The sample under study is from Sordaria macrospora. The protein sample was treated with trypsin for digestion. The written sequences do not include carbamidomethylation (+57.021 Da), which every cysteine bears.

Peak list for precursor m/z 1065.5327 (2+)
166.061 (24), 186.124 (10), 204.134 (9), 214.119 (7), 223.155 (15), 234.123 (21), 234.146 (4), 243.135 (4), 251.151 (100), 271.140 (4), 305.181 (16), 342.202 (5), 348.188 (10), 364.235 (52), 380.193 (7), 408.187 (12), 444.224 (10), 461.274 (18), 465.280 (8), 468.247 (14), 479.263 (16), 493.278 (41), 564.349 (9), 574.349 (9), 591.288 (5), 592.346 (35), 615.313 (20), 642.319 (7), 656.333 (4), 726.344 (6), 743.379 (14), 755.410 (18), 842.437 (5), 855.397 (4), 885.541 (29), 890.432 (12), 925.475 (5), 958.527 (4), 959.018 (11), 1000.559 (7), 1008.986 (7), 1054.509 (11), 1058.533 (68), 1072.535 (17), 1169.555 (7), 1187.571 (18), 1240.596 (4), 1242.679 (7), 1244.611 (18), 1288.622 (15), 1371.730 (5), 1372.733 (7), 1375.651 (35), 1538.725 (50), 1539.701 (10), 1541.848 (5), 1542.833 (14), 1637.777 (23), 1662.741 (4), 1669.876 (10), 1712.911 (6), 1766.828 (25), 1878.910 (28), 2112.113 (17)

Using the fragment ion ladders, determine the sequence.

With m/z 1065.5327 and charge 2+, the precursor has a neutral mass of 2129.051 Da.

Starting from water plus a proton (19.018), the y series reads from the C-terminus:
y2 204.134: +185.116 = possibly G + K (order not shown)
y3 305.181: +101.047 = T
y4 468.247: +163.066 = Y
y5 615.313: +147.066 = F
y6 743.379: +128.066 = Q
y7 890.432: +147.053 = F
y9 1058.533: +168.101 = possibly A + P (order not shown)
y10 1187.571: +129.038 = E
y11 1288.622: +101.051 = T
y12 1375.651: +87.029 = S
y13 1538.725: +163.074 = Y
y14 1637.777: +99.052 = V
y15 1766.828: +129.051 = E
MH+ exceeds the last y ion by 363.23, corresponding to a gap (residues unknown)

b ions read from the N-terminal end; the starting point is a proton (1.007):
b2 251.151: +250.144 = possibly H + L/I (order not shown)
b3 364.235: +113.084 = L/I
b4 493.278: +129.043 = E
b5 592.346: +99.068 = V
b6 755.410: +163.064 = Y
b7 842.437: +87.027 = S
b9 1072.535: +230.098 = possibly E + T, or M + V (order not shown)

Reading, N- to C-terminus: [250.144]LEVYSTE[168.101]FQFYT[185.116] (unresolved stretches are given as masses). Leu and Ile weigh the same, so both are written L.

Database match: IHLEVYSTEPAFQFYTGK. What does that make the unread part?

IH accounts for the 250.144 gap (calc. 250.143).
PA accounts for the 168.101 gap (calc. 168.090).
GK accounts for the 185.116 gap (calc. 185.116).
Whole peptide: calculated 2129.047 Da, measured 2129.051.

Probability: 0.99
Peak assignments: 186.124 = y2-H2O; 204.134 = y2; 223.155 = a2; 243.135 = internal-LE; 251.151 = b2; 305.181 = y3; 342.202 = internal-LEV; 364.235 = b3; 380.193 = internal-HLE; 444.224 = internal-PAFQ; 465.280 = a4; 468.247 = y4; 479.263 = internal-HLEV; 493.278 = b4; 564.349 = a5; 592.346 = b5; 615.313 = y5; 726.344 = y6-NH3; 743.379 = y6; 755.410 = b6; 842.437 = b7; 890.432 = y7; 925.475 = b8-H2O; 1008.986 = y17²⁺; 1054.509 = b9-H2O; 1058.533 = y9; 1072.535 = b9; 1169.555 = y10-H2O; 1187.571 = y10; 1288.622 = y11; 1375.651 = y12; 1538.725 = y13; 1637.777 = y14; 1766.828 = y15